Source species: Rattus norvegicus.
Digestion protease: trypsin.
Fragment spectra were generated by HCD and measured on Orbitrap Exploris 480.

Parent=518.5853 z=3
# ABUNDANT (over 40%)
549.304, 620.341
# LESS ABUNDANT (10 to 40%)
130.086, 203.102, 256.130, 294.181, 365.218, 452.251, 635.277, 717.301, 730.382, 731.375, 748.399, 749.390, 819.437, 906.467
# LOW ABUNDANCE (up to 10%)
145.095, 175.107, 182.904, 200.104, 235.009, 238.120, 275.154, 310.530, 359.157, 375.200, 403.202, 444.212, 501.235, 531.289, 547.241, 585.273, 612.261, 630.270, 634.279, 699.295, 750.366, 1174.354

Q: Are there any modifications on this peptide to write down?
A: Nope.

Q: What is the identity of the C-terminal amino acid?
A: It is lysine (K).

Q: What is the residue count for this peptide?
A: It contains 16 residues.

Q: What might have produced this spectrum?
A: TTATSGESAQAPSAFK (0.99)

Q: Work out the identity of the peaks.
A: y1-NH3 130.086, a2 175.107, internal AQ 200.104, b2 203.102, b3-H2O 256.130, y5++ 275.154, y2 294.181, y3 365.218, b5-H2O 444.212, y4 452.251, b6-H2O 501.235, y5-H2O 531.289, y5 549.304, y6 620.341, b7-H2O 630.270, b8-H2O 717.301, y7-H2O 730.382, y7-NH3 731.375, y7 748.399, y8 819.437, y9 906.467

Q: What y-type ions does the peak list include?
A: y2, y3, y4, y5, y6, y7, y8 and y9.

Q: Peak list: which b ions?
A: b2.

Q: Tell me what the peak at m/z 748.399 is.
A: m/z 748.399 is y7: the last 7 residues (QAPSAFK), charge 1+.

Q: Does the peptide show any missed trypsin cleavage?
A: Count: 0.